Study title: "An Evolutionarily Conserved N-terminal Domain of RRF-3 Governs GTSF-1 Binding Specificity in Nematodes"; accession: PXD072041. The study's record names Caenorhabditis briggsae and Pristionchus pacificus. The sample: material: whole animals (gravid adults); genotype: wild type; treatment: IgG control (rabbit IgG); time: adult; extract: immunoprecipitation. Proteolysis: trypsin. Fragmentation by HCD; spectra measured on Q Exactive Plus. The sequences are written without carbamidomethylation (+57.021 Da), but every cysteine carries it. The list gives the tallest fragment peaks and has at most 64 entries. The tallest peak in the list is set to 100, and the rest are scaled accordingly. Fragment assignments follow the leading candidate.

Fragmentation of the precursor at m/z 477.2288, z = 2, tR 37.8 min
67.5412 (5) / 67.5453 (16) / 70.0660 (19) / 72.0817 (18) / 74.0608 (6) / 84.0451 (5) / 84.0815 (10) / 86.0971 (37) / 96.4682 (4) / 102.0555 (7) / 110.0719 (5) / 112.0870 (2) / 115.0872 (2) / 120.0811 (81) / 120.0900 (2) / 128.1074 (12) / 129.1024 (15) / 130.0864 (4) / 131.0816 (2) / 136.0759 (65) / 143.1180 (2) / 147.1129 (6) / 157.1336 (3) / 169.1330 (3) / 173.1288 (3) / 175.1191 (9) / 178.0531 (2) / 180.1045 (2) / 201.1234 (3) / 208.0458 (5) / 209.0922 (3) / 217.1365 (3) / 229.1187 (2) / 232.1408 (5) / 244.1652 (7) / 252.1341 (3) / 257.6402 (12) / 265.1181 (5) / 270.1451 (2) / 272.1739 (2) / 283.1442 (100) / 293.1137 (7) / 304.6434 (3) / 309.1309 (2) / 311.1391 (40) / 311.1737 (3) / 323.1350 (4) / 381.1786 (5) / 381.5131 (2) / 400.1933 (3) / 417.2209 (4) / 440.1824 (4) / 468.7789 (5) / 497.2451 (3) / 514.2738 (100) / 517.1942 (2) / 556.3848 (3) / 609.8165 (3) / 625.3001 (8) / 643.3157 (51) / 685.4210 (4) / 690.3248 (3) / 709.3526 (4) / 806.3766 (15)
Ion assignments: a(2) (283.1442), y(5) (514.2738), imm F (120.0811), imm Y (136.0759), y(6) (643.3157), b(2) (311.1391), imm P (70.0660), y(7) (806.3766), y(5)^2+ (257.6402), y(1) (175.1191), y(6)-H2O (625.3001), imm E (102.0555), int. YE (293.1137), y(2) (232.1408), int. YE-CO (265.1181), imm E-H2O (84.0451), b(3) (440.1824), y(4) (417.2209), y(4)-NH3 (400.1933), y(5)-NH3 (497.2451), imm R-NH3 (112.0870)
What it could be:
* FYEPNAGR (99%)
Share of listed intensity explained: 70%; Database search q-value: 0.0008; Taxon: Pristionchus pacificus; Precursor neutral mass: 952.443 Da; Order not shown by the fragments: N5-A6